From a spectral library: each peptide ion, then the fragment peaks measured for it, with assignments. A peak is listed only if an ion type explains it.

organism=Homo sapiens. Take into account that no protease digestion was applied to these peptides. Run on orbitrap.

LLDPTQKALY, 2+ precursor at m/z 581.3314
84.04; 7 = Q-NH3 immonium
84.08; 16 = K-NH3 immonium
86.10; 100 = L/I immonium
88.04; 3 = D immonium
101.07; 3 = Q immonium
136.08; 43 = Y immonium
182.08; 51 = y1
185.09; 3 = int(DP-CO)
199.18; 43 = a2
201.12; 2 = int(LD-CO)
213.09; 2 = int(DP)
227.18; 13 = b2
229.12; 2 = int(LD)
230.11; 2 = int(TQ)
309.16; 2 = int(PTQ-H2O)
327.17; 3 = int(PTQ)
342.20; 9 = b3
410.74; 2 = y7++
442.19; 4 = int(DPTQ)
455.26; 6 = int(PTQK)
494.30; 4 = y4
526.30; 9 = int(PTQKA)
605.34; 2 = y5-NH3
622.35; 2 = y5
639.38; 13 = int(PTQKAL)
820.46; 10 = y7
867.49; 9 = b8
935.49; 3 = y8
Certainty: 98%

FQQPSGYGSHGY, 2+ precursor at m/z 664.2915
101.07; 20 = Q immonium
110.07; 20 = H immonium
120.08; 100 = F immonium
136.08; 23 = Y immonium
182.08; 9 = y1
185.09; 1 = int(PS)
195.09; 2 = int(HG)
225.10; 2 = int(SH)
248.14; 2 = a2
257.12; 4 = int(QQ)
258.12; 1 = b2-H2O
259.11; 18 = b2-NH3
276.13; 70 = b2
282.12; 2 = int(GSH)
376.16; 20 = y3
387.17; 5 = b3-NH3
404.19; 10 = b3
463.20; 11 = y4
502.20; 4 = y5-H2O
517.72; 8 = y10-H2O++
520.22; 20 = y5
683.28; 6 = y6
740.30; 14 = y7
827.33; 18 = y8
906.37; 3 = y9-H2O
924.39; 96 = y9
1034.43; 7 = y10-H2O
1035.42; 32 = y10-NH3
Certainty: 99%

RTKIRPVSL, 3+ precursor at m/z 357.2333
84.08; 39 = K-NH3 immonium
86.10; 100 = L/I immonium
112.09; 11 = R-NH3 immonium
132.10; 33 = y1
201.12; 5 = y2-H2O
219.13; 10 = y2
258.15; 3 = b2
376.75; 3 = b6++
386.25; 3 = b3
469.80; 13 = b8++
571.36; 3 = y5
655.43; 8 = b5
823.56; 59 = a7
851.56; 19 = b7
920.58; 35 = b8-H2O
Certainty: 99%

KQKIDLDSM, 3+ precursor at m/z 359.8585
84.08; 87 = K-NH3 immonium
86.10; 100 = L/I immonium
104.05; 66 = M immonium
150.06; 42 = y1
239.15; 10 = b2-H2O
240.13; 15 = b2-NH3
257.16; 5 = b2
307.19; 4 = b5++
344.14; 4 = int(DLD)
355.21; 5 = b6-NH3++
363.73; 7 = b6++
385.25; 5 = b3
421.24; 6 = b7++
595.35; 5 = b5-H2O
596.34; 6 = b5-NH3
613.37; 16 = b5
726.44; 14 = b6
910.49; 5 = b8-H2O
928.51; 12 = b8
Certainty: 99%